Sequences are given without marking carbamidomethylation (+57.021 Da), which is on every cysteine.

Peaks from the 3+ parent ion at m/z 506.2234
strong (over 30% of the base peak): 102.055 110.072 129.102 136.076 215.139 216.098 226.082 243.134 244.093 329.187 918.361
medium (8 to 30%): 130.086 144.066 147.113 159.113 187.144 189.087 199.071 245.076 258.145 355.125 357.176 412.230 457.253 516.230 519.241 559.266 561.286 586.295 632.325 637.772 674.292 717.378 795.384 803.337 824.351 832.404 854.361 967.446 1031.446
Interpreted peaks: 147.113 y1 +K, 412.230 y3 +HQ, 559.266 y4 +M[+15.9949], 674.292 y5 +D, 803.337 y6 +E, 918.361 y7 +D, 1031.446 y8 +L, 516.230 y8²⁺, 637.772 y10²⁺ +NE, 243.134 b2 +LE, 357.176 b3 +N, 129.102 y1-H2O, 130.086 y1-NH3, 258.145 y2-NH3, 854.361 y7-CH4SO, 967.446 y8-CH4SO, 215.139 a2, 216.098 internal-EN-CO, 226.082 internal-EN-H2O, 244.093 internal-EN, 245.076 internal-DE, 102.055 imm. E, 110.072 imm. H
Sequence: LENELDEDM[+15.9949]HQK, 99%
Molecular formula: C61H97N17O26S | Precursor mass error: -1.8 ppm | Matched intensity: 63% | Cleavages seen: 9 of 11 | Protein match: Phenazine biosynthesis-like domain-containing protein (PBLD, P30039) | Taxon: Homo sapiens | Observed mass: 1515.648 Da | Order taken from the database: L1-E2, H10-Q11

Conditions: The sample originates from Homo sapiens. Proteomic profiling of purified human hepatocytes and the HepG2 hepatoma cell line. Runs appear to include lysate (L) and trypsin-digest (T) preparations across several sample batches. Sample conditions: method: Q Exactive, LC-MS/MS. Frag. method: HCD.